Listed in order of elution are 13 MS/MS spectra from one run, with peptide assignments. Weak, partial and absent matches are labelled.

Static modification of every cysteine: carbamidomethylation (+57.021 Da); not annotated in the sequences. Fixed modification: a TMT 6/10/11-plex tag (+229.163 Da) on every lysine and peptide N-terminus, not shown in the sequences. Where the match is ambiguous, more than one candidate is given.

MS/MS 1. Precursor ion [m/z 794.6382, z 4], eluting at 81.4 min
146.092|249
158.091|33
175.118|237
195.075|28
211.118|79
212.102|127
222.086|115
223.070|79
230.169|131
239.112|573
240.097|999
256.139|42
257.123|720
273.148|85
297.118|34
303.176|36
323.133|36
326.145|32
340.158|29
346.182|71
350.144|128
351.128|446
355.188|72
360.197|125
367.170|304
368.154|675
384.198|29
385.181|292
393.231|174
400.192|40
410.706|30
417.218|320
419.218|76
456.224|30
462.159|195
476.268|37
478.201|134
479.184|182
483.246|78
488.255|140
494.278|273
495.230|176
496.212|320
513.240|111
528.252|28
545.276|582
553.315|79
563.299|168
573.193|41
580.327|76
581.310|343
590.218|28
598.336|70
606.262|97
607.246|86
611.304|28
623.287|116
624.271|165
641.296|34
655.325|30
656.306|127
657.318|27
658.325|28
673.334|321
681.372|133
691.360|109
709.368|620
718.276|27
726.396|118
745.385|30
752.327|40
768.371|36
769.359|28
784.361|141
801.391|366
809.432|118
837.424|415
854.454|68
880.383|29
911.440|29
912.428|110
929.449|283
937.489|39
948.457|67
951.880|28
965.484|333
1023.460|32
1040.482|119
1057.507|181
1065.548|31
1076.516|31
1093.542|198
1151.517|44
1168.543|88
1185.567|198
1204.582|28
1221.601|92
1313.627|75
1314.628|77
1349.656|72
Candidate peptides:
1. YTSQQQQQQQQQQQQQQQQGAGGQR at M+1 0.98
Ions assigned:
ion	m/z
y1	175.118
y2	303.176
y3	360.197
y4	417.218
y5	488.255
y6	545.276
y7	673.334
y8	801.391
y9	929.449
y10	1057.507
y11	1185.567
y12	1313.627
y12^2+	657.318
b1	393.231
b2	494.278
b3	581.310
b4	709.368
b5	837.424
b6	965.484
b7	1093.542
b8	1221.601
b9	1349.656
y1-NH3	158.091
y4-NH3	400.192
y6-NH3	528.252
y7-NH3	656.306
y8-NH3	784.361
y9-NH3	912.428
y10-NH3	1040.482
y11-NH3	1168.543
b2-H2O	476.268
b3-H2O	563.299
b4-H2O	691.360
b6-NH3	948.457
b7-NH3	1076.516
b8-NH3	1204.582
a3	553.315
a4	681.372
a5	809.432
a6	937.489
a7	1065.548
int. QQ	257.123
int. QQQ	385.181
int. QQQQ	513.240
cleaved tag	230.169
y12 iso1	1314.628

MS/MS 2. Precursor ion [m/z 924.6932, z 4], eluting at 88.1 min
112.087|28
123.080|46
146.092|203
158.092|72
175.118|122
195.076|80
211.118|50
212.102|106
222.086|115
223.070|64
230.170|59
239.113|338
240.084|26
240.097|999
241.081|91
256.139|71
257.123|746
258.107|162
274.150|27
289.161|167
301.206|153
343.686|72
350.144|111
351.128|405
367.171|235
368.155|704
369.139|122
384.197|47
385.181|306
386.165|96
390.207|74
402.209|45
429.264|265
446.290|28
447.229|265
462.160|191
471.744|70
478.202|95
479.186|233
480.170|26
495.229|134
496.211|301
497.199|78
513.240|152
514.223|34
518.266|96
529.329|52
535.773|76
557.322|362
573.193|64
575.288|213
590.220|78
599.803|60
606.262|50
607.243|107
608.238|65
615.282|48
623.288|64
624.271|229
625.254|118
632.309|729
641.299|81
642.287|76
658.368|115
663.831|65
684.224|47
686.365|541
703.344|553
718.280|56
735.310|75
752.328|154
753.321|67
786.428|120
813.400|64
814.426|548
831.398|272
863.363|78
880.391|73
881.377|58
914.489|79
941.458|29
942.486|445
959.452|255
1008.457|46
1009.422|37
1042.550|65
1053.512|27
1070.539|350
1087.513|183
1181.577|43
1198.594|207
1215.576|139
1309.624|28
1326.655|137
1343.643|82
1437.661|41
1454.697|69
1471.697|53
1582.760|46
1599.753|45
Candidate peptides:
1. AQQEQQQQQQQEQQQQQQQQQQAGGAGTGGR at M+1 0.95
Ions assigned:
ion	m/z
y1	175.118
y3	289.161
y4	390.207
y5	447.229
y6	518.266
y7	575.288
y8	632.309
y9	703.344
y10	831.398
y11	959.452
y12	1087.513
y13	1215.576
y14	1343.643
y15	1471.697
y16	1599.753
b1	301.206
b2	429.264
b3	557.322
b4	686.365
b5	814.426
b6	942.486
b7	1070.539
b8	1198.594
b9	1326.655
b11	1582.760
y1-NH3	158.092
y8-NH3	615.282
y10-H2O	813.400
y11-H2O	941.458
b7-NH3	1053.512
b8-NH3	1181.577
b9-NH3	1309.624
a3	529.329
a4	658.368
a5	786.428
a6	914.489
a7	1042.550
int. QE-H2O	240.097
int. QQ	257.123
int. QE	258.107
int. QQE-H2O	368.155
int. QQQ	385.181
int. QQE	386.165
int. QQQQ	513.240
int. QQEQ	514.223
R-NH3 immonium	112.087
cleaved tag	230.170

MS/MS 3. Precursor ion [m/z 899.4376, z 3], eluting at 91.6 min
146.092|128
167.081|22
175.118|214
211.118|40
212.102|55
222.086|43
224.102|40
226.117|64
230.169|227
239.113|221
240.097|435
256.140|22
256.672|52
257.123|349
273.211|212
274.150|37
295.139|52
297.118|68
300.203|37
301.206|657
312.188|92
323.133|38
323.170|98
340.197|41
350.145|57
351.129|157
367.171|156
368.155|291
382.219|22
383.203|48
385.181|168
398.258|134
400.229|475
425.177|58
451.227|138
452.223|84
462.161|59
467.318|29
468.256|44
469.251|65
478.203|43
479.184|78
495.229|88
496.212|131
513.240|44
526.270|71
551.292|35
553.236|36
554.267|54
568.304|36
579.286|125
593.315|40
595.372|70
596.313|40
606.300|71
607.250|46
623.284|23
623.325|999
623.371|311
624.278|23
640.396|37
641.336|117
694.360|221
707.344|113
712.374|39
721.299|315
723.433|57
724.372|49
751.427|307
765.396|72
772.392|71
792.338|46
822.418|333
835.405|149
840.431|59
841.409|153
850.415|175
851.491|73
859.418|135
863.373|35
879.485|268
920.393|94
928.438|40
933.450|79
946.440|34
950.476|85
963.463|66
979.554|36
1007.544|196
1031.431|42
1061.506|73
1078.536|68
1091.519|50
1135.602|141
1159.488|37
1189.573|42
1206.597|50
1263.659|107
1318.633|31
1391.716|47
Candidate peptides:
1. APPQQQQQQQQQQGAAPGS(+79.97)PQR at M+1 0.99
Ions assigned:
ion	m/z
y1	175.118
y3	400.229
y6	721.299
y7	792.338
y8	863.373
y9	920.393
b1	301.206
b2	398.258
b4	623.371
b5	751.427
b6	879.485
b7	1007.544
b8	1135.602
b9	1263.659
b10	1391.716
y3-H2O	382.219
y3-NH3	383.203
y4-H3PO4	469.251
y5-H3PO4	526.270
y6-H3PO4	623.325
y7-H3PO4	694.360
y8-H3PO4	765.396
y9-H3PO4	822.418
y10-H3PO4	950.476
y10-NH3	1031.431
y11-H3PO4	1078.536
y11-NH3	1159.488
y12-H3PO4	1206.597
a1	273.211
a3	467.318
a4	595.372
a5	723.433
a6	851.491
a7	979.554
int. PQ	226.117
int. QQ	257.123
int. PPQ	323.170
int. QQQ	385.181
int. PPQQ	451.227
int. QQQQ	513.240
int. PPQQQ	579.286
int. PPQQQQ	707.344
cleaved tag	230.169

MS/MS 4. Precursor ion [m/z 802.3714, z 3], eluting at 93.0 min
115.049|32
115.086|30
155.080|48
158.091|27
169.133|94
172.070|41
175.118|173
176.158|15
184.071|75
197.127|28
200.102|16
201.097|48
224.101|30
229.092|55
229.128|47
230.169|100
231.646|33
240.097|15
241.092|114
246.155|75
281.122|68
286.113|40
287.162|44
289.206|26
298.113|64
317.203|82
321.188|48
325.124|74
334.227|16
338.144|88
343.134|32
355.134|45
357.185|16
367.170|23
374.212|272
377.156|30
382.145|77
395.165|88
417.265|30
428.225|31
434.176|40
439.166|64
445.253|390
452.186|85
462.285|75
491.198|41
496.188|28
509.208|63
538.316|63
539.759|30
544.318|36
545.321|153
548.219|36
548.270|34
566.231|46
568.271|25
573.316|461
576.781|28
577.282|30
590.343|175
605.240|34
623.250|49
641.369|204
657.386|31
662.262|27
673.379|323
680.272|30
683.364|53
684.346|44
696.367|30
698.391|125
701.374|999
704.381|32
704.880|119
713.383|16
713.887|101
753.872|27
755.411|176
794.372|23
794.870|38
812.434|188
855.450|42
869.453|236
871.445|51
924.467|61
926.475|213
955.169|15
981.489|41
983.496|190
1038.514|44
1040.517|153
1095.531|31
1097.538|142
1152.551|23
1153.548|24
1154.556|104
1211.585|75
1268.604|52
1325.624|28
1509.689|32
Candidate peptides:
1. SQQQPGS(+79.97)GGGGGGGGGGGGGPVAGAAR at M+1 0.99
Ions assigned:
ion	m/z
y1	175.118
y2	246.155
y4	374.212
y6	544.318
y7	641.369
y7^2+	321.188
y8	698.391
y9	755.411
y10	812.434
y11	869.453
y12	926.475
y13	983.496
y14	1040.517
y15	1097.538
y16	1154.556
y17	1211.585
y18	1268.604
y19	1325.624
b1	317.203
b3	573.316
b4	701.374
b6	855.450
y1-NH3	158.091
y2-NH3	229.128
y4-NH3	357.185
y5-NH3	428.225
b4-H2O	683.364
b4-NH3	684.346
b7-H3PO4	924.467
b8-H3PO4	981.489
b9-H3PO4	1038.514
b10-H3PO4	1095.531
b11-H3PO4	1152.551
a1	289.206
a2	417.265
a3	545.321
a4	673.379
int. GG	115.049
int. PG	155.080
int. PV-CO	169.133
int. GGG	172.070
int. PV	197.127
int. AGA	200.102
int. GGGG	229.092
cleaved tag	230.169
b11-H3PO4 iso1	1153.548

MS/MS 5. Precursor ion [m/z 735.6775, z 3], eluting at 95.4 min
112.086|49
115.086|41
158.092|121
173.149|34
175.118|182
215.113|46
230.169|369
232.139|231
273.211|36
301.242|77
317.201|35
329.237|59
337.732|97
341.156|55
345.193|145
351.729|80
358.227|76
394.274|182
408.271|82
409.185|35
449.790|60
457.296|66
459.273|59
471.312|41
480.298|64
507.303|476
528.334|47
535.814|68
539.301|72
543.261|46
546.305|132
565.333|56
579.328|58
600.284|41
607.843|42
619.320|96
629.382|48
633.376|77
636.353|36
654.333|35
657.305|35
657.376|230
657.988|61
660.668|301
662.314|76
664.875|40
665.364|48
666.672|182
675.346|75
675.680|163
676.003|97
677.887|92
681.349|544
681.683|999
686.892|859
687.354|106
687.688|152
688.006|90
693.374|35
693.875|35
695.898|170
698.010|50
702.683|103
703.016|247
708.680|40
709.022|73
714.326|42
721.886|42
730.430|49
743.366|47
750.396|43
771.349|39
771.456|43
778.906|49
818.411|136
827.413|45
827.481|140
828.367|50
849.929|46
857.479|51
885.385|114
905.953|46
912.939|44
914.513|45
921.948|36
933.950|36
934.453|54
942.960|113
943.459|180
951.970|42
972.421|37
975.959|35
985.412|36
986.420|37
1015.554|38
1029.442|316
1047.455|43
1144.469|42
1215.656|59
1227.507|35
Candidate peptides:
1. DKLM(+15.99)DGSGGGGGGGGGGT(+79.97)GR at M+1 0.90
Ions assigned:
ion	m/z
y1	175.118
y2	232.139
b1	345.193
b2^2+	351.729
b3^2+	408.271
b5^2+	539.301
y1-NH3	158.092
y2-NH3	215.113
y7-H3PO4	543.261
y8-H3PO4	600.284
y9-H3PO4	657.305
y10-H3PO4	714.326
y11-H3PO4	771.349
y12-H3PO4	828.367
y13-H3PO4	885.385
y14-H3PO4	972.421
y15-H3PO4	1029.442
y16-H3PO4	1144.469
a1	317.201
prec-H3PO4^3+	702.683
R-NH3 immonium	112.086
cleaved tag	230.169
prec-H3PO4^3+ iso1	703.016

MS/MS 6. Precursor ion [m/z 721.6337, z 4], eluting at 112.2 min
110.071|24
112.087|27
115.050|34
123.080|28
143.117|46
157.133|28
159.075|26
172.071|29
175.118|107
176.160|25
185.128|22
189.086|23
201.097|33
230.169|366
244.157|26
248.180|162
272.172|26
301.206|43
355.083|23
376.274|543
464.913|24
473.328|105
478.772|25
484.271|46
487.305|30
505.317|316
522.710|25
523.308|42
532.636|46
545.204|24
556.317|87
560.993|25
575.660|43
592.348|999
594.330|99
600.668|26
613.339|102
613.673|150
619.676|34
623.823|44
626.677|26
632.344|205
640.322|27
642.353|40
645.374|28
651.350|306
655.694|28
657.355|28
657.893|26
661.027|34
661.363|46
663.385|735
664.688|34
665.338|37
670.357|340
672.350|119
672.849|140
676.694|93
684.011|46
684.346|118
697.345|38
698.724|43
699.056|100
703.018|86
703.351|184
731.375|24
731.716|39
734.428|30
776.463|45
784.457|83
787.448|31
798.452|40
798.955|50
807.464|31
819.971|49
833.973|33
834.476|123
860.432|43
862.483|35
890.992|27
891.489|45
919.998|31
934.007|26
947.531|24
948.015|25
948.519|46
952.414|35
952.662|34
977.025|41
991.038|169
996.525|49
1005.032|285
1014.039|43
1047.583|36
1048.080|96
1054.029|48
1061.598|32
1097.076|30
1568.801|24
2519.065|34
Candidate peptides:
1. AGGS(+79.97)RKPSQTGGAAGGGGGGLASEK at M+1 0.50
2. AGGSRKPS(+79.97)QTGGAAGGGGGGLASEK at M+1 0.25
3. AGGSRKPSQT(+79.97)GGAAGGGGGGLASEK at M+1 0.25
Same sequence; the site is what is uncertain.
Ions assigned (first sequence):
ion	m/z
y1	376.274
y2	505.317
y3	592.348
y4	663.385
y5	776.463
y8	947.531
b1	301.206
b19^3+	684.011
b20^2+	1054.029
b20^3+	703.018
y2-H2O	487.305
y2-H2O^2+	244.157
y4-H2O	645.374
b4-H3PO4	484.271
b11-H3PO4^2+	734.428
b13-H3PO4^2+	798.452
b14-H3PO4^2+	833.973
b15-H3PO4^2+	862.483
b16-H3PO4^2+	890.992
b18-H3PO4^2+	948.015
b20-H3PO4^2+	1005.032
int. GG	115.050
int. LA-CO	157.133
int. TG	159.075
int. GGG	172.071
int. LA	185.128
R-NH3 immonium	112.087
cleaved tag	230.169
b19^3+ iso1	684.346
b20^3+ iso1	703.351
b13-H3PO4^2+ iso1	798.955
b14-H3PO4^2+ iso1	834.476
b16-H3PO4^2+ iso1	891.489
b18-H3PO4^2+ iso1	948.519

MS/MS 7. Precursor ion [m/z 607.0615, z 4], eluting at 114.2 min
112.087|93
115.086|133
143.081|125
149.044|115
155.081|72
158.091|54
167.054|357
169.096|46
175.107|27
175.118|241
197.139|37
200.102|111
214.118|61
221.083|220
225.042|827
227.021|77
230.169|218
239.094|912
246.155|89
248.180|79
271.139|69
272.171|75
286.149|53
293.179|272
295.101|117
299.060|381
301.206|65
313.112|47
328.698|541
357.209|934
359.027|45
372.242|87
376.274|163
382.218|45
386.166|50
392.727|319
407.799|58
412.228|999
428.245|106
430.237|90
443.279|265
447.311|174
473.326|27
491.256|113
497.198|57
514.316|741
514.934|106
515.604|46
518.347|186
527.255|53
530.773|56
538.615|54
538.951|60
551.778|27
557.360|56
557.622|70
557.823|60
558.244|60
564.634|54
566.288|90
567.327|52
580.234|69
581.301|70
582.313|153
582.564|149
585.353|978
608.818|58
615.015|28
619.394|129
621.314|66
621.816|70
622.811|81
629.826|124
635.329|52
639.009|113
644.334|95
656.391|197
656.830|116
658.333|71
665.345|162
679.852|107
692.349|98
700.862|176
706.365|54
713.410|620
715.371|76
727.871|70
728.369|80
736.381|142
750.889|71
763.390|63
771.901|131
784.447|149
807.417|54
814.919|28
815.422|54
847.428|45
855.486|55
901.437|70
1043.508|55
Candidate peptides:
1. AAAAAAGAAAAAGAGRPHRDPS(+79.97)AR at M+1 0.99
Ions assigned:
ion	m/z
y1	175.118
y2	246.155
b1	301.206
b2	372.242
b3	443.279
b4	514.316
b5	585.353
b6	656.391
b7	713.410
b8	784.447
b9	855.486
b20^3+	639.009
y1-NH3	158.091
y4-H3PO4	412.228
y5-H3PO4	527.255
y12-H3PO4^2+	629.826
y13-H3PO4^2+	665.345
y14-H3PO4^2+	700.862
y15-H3PO4^2+	736.381
y16-H3PO4^2+	771.901
y17-H3PO4^2+	807.417
a5	557.360
prec-H3PO4^4+	582.313
int. AAG	200.102
int. AAA	214.118
int. AAAG	271.139
int. AGRP	382.218
R-NH3 immonium	112.087
cleaved tag	230.169
prec-H3PO4^4+ iso1	582.564

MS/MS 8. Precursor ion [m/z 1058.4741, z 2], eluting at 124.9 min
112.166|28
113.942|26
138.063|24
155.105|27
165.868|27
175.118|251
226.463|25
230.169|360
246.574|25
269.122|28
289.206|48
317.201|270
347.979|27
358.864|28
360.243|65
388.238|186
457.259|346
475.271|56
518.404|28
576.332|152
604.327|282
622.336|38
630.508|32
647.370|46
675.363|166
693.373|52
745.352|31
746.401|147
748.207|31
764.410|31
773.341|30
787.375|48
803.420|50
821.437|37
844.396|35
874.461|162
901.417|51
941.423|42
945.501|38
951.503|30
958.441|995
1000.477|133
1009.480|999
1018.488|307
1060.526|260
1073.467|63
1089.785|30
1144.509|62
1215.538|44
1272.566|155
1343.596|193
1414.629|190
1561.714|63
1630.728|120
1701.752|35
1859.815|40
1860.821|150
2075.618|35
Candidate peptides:
1. SAS(+79.97)FAAGAAN(+0.98)GGGGGGGGGAAQR 0.90
Ions assigned:
ion	m/z
y1	175.118
y10	787.375
y13	958.441
y14	1073.467
y15	1144.509
y18	1343.596
y19	1414.629
y20	1561.714
b1	317.201
b2	388.238
b5	773.341
b6	844.396
b7	901.417
b11	1215.538
b12	1272.566
y13-NH3	941.423
y21-H3PO4	1630.728
y22-H3PO4	1701.752
b3-H3PO4	457.259
b4-H3PO4	604.327
b5-H3PO4	675.363
b6-H3PO4	746.401
b7-H3PO4	803.420
b8-H3PO4	874.461
b9-H3PO4	945.501
b10-H3PO4	1060.526
a1	289.206
a2	360.243
prec-H3PO4^2+	1009.480
cleaved tag	230.169

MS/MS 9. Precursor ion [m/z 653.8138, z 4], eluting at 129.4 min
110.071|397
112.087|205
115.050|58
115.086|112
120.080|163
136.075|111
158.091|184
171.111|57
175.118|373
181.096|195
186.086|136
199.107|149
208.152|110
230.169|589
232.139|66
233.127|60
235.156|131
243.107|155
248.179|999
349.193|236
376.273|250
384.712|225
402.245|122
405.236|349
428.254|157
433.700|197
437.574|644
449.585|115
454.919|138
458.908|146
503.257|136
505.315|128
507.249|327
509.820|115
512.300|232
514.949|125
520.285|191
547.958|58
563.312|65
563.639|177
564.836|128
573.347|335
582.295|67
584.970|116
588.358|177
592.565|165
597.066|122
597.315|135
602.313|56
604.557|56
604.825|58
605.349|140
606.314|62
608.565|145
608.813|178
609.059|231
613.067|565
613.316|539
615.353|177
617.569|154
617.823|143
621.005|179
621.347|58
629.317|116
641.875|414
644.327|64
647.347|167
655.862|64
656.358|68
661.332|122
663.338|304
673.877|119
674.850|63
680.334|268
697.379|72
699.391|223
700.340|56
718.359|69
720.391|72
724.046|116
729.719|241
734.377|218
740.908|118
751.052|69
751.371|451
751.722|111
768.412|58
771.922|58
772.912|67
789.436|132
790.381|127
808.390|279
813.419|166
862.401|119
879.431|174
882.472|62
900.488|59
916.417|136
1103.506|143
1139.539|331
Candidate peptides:
1. AAS(+79.97)AANAAGGQVAAGGGGGGDAGVSTSGR at M+1 0.90
Ions assigned:
ion	m/z
y1	175.118
y2	232.139
y5	507.249
y6	606.314
y7	663.338
y8	734.377
y1-NH3	158.091
b4-H3PO4	512.300
b6-H3PO4	697.379
b7-H3PO4	768.412
R-NH3 immonium	112.087
cleaved tag	230.169

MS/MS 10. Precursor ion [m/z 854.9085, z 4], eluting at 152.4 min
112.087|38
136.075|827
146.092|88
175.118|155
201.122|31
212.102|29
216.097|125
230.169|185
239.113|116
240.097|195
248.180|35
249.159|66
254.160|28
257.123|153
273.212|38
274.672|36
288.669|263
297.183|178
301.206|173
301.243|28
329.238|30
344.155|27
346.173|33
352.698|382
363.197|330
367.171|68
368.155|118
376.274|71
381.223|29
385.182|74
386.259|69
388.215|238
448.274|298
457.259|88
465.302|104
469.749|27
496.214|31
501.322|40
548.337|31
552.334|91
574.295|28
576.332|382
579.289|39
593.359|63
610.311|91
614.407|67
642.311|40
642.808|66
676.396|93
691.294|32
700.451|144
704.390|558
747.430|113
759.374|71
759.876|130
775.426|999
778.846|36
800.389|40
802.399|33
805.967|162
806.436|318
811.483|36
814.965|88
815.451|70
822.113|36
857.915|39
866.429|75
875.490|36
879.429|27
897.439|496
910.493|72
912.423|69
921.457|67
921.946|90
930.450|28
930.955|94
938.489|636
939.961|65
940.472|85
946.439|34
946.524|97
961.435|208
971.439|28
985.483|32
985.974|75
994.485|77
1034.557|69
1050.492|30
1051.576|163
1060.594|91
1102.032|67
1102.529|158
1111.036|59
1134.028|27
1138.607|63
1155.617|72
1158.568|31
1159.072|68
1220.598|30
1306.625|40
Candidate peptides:
1. AFQQAYLSQQQQQQQPRS(+79.97)PPAAM(+15.99)DTSR at M+1 0.90
Ions assigned:
ion	m/z
y1	175.118
y3	363.197
y9	961.435
y12^2+	691.294
b1	301.206
b2	448.274
b3	576.332
b4	704.390
b5	775.426
b6	938.489
b7	1051.576
b8	1138.607
y3-NH3	346.173
y8-CH4SO	800.389
y9-CH4SO	897.439
y12-H3PO4^2+	642.311
y20-H3PO4^2+	1134.028
b6-NH3	921.457
a1	273.212
a3	548.337
a4	676.396
a5	747.430
a6	910.493
int. LS	201.122
int. SQ	216.097
int. PR	254.160
int. QQ	257.123
int. SQQ	344.155
int. QQQ	385.182
R-NH3 immonium	112.087
Y immonium	136.075
cleaved tag	230.169
y12-H3PO4^2+ iso1	642.808

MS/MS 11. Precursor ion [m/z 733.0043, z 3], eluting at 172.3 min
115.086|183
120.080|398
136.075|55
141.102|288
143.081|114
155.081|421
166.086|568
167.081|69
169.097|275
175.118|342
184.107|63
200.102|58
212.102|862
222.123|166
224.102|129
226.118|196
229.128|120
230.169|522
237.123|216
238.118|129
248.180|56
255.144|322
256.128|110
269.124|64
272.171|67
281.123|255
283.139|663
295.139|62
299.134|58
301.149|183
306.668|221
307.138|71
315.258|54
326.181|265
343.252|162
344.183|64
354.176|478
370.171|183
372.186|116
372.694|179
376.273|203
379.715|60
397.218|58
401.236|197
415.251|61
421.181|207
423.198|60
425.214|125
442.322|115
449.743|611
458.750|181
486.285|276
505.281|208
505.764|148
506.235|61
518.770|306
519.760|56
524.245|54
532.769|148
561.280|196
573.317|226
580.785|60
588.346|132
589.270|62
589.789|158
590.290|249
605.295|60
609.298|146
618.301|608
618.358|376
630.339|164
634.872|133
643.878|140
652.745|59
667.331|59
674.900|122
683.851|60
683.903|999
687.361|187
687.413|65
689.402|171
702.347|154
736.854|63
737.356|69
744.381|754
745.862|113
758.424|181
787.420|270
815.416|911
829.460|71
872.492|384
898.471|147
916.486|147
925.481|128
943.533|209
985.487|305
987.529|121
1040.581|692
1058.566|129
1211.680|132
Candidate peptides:
1. GGAASGGGATS(+79.97)PGGGPASPGGAAAF at M+1 0.75
2. GGAASGGGATSPGGGPAS(+79.97)PGGAAAF at M+1 0.10
3. GGAASGGGAT(+79.97)SPGGGPASPGGAAAF at M+1 0.10
Same sequence; the site is what is uncertain.
Ions assigned (first sequence):
ion	m/z
y1	166.086
y2	237.123
y7	590.290
b3	415.251
b4	486.285
b5	573.317
b6	630.339
b7	687.361
b8	744.381
b9	815.416
b11-H3PO4	985.487
a9	787.420
int. GAA	200.102
int. PGG	212.102
int. GPA	226.118
int. PAS-H2O	238.118
int. PAS	256.128
int. PGGG	269.124
int. GGPA	283.139
int. SPGG	299.134
int. PGGAA	354.176
int. PGGAAA	425.214
F immonium	120.080
cleaved tag	230.169

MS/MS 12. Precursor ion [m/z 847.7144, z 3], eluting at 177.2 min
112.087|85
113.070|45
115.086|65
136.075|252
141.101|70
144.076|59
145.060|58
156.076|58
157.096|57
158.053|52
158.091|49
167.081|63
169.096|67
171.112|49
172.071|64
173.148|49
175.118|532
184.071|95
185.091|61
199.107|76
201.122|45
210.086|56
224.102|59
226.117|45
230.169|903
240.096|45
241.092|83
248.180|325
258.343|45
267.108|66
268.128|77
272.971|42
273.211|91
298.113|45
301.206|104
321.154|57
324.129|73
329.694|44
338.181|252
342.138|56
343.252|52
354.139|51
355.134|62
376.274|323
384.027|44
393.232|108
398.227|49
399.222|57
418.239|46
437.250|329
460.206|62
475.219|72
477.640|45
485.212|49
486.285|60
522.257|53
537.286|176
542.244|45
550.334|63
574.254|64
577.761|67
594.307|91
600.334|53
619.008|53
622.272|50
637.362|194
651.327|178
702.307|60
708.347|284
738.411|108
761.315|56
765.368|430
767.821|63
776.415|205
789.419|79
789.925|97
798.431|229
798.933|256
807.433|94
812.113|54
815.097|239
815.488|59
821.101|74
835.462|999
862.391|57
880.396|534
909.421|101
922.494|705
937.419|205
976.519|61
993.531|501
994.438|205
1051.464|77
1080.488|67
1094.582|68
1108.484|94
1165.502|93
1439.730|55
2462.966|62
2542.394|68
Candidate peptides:
1. YGSGGGGN(+0.98)GGGGGGS(+79.97)GTASPTSLVYR at M+1 0.90
Ions assigned:
ion	m/z
y1	175.118
y2	338.181
y3	437.250
y4	550.334
y5	637.362
y6	738.411
y7	835.462
y7^2+	418.239
y8	922.494
y9	993.531
y10	1094.582
b1	393.232
b3	537.286
b4	594.307
b5	651.327
b6	708.347
b7	765.368
b8	880.396
b9	937.419
b10	994.438
b11	1051.464
b12	1108.484
b13	1165.502
y1-NH3	158.091
y2-NH3	321.154
b8-H2O	862.391
a9	909.421
a12	1080.488
int. GS	145.060
int. SP-CO	157.096
int. SP-H2O	167.081
int. PT-CO	171.112
int. GGG	172.071
int. SP	185.091
int. PT	199.107
int. SL	201.122
int. PTSL	399.222
R-NH3 immonium	112.087
Y immonium	136.075
cleaved tag	230.169

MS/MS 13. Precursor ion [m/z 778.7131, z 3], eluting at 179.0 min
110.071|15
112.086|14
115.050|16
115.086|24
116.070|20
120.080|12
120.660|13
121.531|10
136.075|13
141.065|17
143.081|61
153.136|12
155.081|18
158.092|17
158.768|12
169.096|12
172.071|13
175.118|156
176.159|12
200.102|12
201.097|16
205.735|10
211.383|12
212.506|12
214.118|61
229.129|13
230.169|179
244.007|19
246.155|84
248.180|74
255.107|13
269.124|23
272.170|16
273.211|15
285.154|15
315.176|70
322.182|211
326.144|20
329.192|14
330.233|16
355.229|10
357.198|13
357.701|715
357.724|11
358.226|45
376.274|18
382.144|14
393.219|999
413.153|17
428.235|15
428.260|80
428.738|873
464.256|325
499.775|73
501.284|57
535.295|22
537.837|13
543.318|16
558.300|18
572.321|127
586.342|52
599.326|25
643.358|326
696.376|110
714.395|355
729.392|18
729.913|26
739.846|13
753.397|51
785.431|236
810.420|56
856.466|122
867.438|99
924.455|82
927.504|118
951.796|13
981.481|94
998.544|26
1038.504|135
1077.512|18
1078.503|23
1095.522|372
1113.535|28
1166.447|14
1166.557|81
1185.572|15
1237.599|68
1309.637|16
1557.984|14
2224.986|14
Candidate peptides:
1. EAAAAAAAAAAAGGGGGGGPGNLS(+79.97)AR at M+1 0.99
Ions assigned:
ion	m/z
y1	175.118
y2	246.155
y3	413.153
b3	501.284
b4	572.321
b5	643.358
b6	714.395
b7	785.431
b8	856.466
b9	927.504
b10	998.544
y1-NH3	158.092
y2-NH3	229.129
y3-H3PO4	315.176
y4-H3PO4	428.260
y4-NH3^2+	255.107
y6-H3PO4	599.326
y8-H3PO4	753.397
y9-H3PO4	810.420
y10-H3PO4	867.438
y11-H3PO4	924.455
y12-H3PO4	981.481
y13-H3PO4	1038.504
y14-H3PO4	1095.522
y15-H3PO4	1166.557
y16-H3PO4	1237.599
int. GG	115.050
int. AA-CO	115.086
int. AA	143.081
int. GP	155.081
int. GN	172.071
int. AAG	200.102
int. AAA	214.118
int. PGN	269.124
int. GNL	285.154
int. GPGN	326.144
R-NH3 immonium	112.086
cleaved tag	230.169

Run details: Source organism: Chlamydomonas reinhardtii. The study asks how the kinase CDKL5 (LF5) is activated by LF2 and how its loss changes cilia in Chlamydomonas. Purified flagella from wild type and lf5 mutant cells, along with CDKL5 mutant and rescued strains, were compared by TMT-labelled proteomics and phosphoproteomics. Each run holds a TMT mix of several strains. Sample conditions: method: TMT 6-plex, Q Exactive Plus. Digestion protease: trypsin. Fragmented using HCD.